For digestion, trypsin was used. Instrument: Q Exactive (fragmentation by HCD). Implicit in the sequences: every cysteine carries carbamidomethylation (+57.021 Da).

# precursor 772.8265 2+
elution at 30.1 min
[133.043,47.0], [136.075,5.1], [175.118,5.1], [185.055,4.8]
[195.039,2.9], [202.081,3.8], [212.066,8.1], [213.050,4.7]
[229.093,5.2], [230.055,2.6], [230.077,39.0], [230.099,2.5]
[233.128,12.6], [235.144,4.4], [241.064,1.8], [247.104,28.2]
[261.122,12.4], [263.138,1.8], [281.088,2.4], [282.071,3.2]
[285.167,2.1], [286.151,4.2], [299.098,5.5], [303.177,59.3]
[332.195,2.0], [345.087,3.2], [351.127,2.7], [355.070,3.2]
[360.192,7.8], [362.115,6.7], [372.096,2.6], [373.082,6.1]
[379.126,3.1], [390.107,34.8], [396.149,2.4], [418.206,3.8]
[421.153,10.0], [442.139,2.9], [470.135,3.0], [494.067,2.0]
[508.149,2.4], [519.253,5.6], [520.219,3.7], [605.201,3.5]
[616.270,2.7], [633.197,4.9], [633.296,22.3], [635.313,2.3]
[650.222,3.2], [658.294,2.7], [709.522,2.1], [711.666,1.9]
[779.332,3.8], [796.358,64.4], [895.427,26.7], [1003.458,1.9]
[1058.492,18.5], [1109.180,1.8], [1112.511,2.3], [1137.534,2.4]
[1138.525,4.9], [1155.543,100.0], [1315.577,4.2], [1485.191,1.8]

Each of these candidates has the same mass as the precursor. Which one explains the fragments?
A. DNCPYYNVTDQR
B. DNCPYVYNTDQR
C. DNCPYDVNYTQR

Choice B, DNCPYVYNTDQR.

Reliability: 0.99
Marked peaks: 175.118 -> y1 | 303.177 -> y2 | 418.206 -> y3 | 519.253 -> y4 | 633.296 -> y5 | 796.358 -> y6 | 895.427 -> y7 | 1058.492 -> y8 | 1155.543 -> y9 | 1315.577 -> y10 | 658.294 -> y10²⁺ | 230.077 -> b2 | 390.107 -> b3 | 650.222 -> b5 | 285.167 -> y2-H2O | 286.151 -> y2-NH3 | 616.270 -> y5-NH3 | 779.332 -> y6-NH3 | 1137.534 -> y9-H2O | 1138.525 -> y9-NH3 | 212.066 -> b2-H2O | 213.050 -> b2-NH3 | 372.096 -> b3-H2O | 373.082 -> b3-NH3 | 470.135 -> b4-NH3 | 633.197 -> b5-NH3 | 202.081 -> a2 | 362.115 -> a3 | 233.128 -> internal PY-CO | 235.144 -> internal YV-CO | 261.122 -> internal PY | 263.138 -> internal YV | 360.192 -> internal PYV | 421.153 -> internal CPY | 520.219 -> internal CPYV | 133.043 -> C(cam) immonium | 136.075 -> Y immonium